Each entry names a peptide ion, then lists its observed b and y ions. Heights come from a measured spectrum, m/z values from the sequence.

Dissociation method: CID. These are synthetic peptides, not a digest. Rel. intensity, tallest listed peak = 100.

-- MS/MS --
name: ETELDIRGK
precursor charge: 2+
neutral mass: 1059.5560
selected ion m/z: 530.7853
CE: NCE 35
      mass     I(rel)        Ion
    204.13          6         y2
    231.10          6         b2
    294.68          1       y5++
    351.22         19       y6++
    360.14         33         b3
    360.24         33         y3
    415.74         31       y7++
    429.22          1       b7++
    466.26         54       y8++
    473.22        100         b4
    473.32        100         y4
    588.25         87         b5
    588.35         87         y5
    701.34         50         b6
    701.43         50         y6
    830.47         31         y7
    857.44          8         b7
    914.46         10         b8
    931.52          1         y8

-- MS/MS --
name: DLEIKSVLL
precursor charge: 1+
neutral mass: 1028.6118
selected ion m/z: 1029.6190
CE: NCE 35
      mass     I(rel)        Ion
    344.25          1         y3
    358.16         17         b3
    431.29          1         y4
    471.24         18         b4
    559.38         10         y5
    599.34          8         b5
    672.47         12         y6
    686.37         16         b6
    785.44         52         b7
    801.51          2         y7
    898.52        100         b8
    914.59         11         y8

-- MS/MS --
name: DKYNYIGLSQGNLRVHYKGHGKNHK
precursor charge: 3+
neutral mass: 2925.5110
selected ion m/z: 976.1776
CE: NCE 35
      mass     I(rel)        Ion
    284.17          1         y2
    389.21          6       y7++
    398.21          2         y3
    399.20          1       b6++
    407.19          7         b3
    453.26          1       y8++
    521.24          4         b4
    526.31          1         y4
    527.76          2       b9++
    583.33          8         y5
    603.32          1      y10++
    620.30          1      b11++
    652.85          3      y11++
    677.33          3      b12++
    684.30          9         b5
    720.39          5         y6
    733.87          5      b13++
    777.41         13         y7
    787.44          1      y13++
    797.38         23         b6
    844.47          4      y14++
    854.40          6         b7
    861.45         10      b15++
    872.98          7      y15++
    905.51          8         y8
    929.98         14      b16++
    967.49         46         b8
    980.52          1      y17++
   1011.51          8      b17++
   1037.06         15      y18++
   1054.52          4         b9
   1065.58        100      y19++
   1068.57         10         y9
   1075.56         11      b18++
   1122.12         95      y20++
   1172.60         18      b20++
   1182.58          3        b10
   1201.11          3      b21++
   1203.65         38      y21++
   1205.63          3        y10
   1239.60          1        b11
   1265.16          7      b22++
   1304.70          4        y11
   1322.18         12      b23++
   1353.64          3        b12
   1390.71          3      b24++
   1460.80          1        y12
   1466.73          3        b13
   1573.88          1        y13
   1622.83          1        b14
   1721.90          1        b15
   1744.95          1        y15
   1858.96          1        b16
   1960.04          1        y17

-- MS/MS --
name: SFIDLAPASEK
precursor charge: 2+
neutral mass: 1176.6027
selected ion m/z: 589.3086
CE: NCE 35
      mass     I(rel)        Ion
    235.11         34         b2
    266.14          1       y5++
    276.16          2         y2
    348.19         18         b3
    358.20          1       y7++
    363.19          6         y3
    415.72          1       y8++
    434.22          2         y4
    463.22         21         b4
    472.26         27       y9++
    531.28        100         y5
    545.79          2      y10++
    576.30         58         b5
    602.31         96         y6
    647.34         68         b6
    715.40         27         y7
    744.39          1         b7
    815.43          5         b8
    830.43         77         y8
    902.46          2         b9
    943.51         65         y9
   1031.50          4        b10

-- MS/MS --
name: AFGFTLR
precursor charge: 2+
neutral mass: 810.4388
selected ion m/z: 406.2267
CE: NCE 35
      mass     I(rel)        Ion
    175.12          1         y1
    219.11         31         b2
    268.66          1       y4++
    276.13          6         b3
    288.20          2         y2
    297.17          1       y5++
    370.71          7       y6++
    389.25         10         y3
    423.20          3         b4
    524.25          1         b5
    536.32          6         y4
    593.34        100         y5
    637.33          1         b6
    740.41          1         y6

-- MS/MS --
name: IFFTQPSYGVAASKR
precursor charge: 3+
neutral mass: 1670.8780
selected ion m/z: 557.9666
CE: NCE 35
      mass     I(rel)        Ion
    175.12          1         y1
    195.63          1       y3++
    231.15          1       y4++
    261.16          8         b2
    266.66          1       y5++
    303.21          1         y2
    316.20          1       y6++
    390.25          1         y3
    408.23          2         b3
    426.24          1       y8++
    461.28          1         y4
    469.76          1       y9++
    509.28          1         b4
    518.28          7      y10++
    532.32          1         y5
    582.31          3      y11++
    631.39          1         y6
    632.84         14      y12++
    637.33          2         b5
    688.41          1         y7
    706.37        100      y13++
    734.39          1         b6
    749.39          1      b14++
    779.90         10      y14++
    821.42          1         b7
    851.47          1         y8
    938.51          1         y9
    984.48          1         b8
   1035.56          1        y10
   1041.50          1         b9
   1140.57          1        b10
   1163.62          1        y11
   1211.61          1        b11
   1264.66          1        y12